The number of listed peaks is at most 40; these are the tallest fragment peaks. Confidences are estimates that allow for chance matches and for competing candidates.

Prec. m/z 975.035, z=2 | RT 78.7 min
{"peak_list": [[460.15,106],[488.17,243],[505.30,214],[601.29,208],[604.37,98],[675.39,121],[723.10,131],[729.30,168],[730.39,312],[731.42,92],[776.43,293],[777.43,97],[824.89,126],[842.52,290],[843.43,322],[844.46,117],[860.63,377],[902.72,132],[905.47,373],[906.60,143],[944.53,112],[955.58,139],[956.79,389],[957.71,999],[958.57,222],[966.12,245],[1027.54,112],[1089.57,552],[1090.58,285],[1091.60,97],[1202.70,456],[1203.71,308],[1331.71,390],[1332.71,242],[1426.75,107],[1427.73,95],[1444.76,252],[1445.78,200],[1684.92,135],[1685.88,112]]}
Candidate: QTAGFLELLAETAVKETK
Confidence: 99%
Other candidates: none
Mods: none
Formula: C87H145N21O29
Intensity explained: 75%
Bonds covered: 10 of 17
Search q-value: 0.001
Neutral mass: 1948.055 Da
Assigned peaks: y5 at 604.37 | y6 at 675.39 | y7 at 776.43 | y8 at 905.47 | y10 at 1089.57 | y11 at 1202.70 | y12 at 1331.71 | y13²⁺ at 723.10 | y15²⁺ at 824.89 | y16²⁺ at 860.63 | b5-NH3 at 488.17 | b6-NH3 at 601.29 | b7-H2O at 729.30 | b7-NH3 at 730.39 | b8-H2O at 842.52 | b8-NH3 at 843.43 | b9-H2O at 955.58 | b10-NH3 at 1027.54 | b14-H2O at 1426.75 | b16-NH3 at 1684.92 | y4 or b5 at 505.30 | b14 or y13 at 1444.76 | parent-H2O²⁺ at 966.12 | b7-NH3+i at 731.42 | y7+i at 777.43 | b8-NH3+i at 844.46 | y8+i at 906.60 | y10+i at 1090.58 | y11+i at 1203.71 | y12+i at 1332.71 | b16-NH3+i at 1685.88

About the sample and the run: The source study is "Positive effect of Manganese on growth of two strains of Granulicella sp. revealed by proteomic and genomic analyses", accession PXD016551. Species: Granulicella sp. The sample: strain: 5B5; genome: CP046444; material: cells (cytosolic protein extract); time: day 4 of growth; medium: PSYL5 medium. Digestion of the proteins employed trypsin. For these measurements the instrument was LTQ Orbitrap Velos and fragmentation was done by CID. Expect fragment mass errors of up to 0.5 m/z.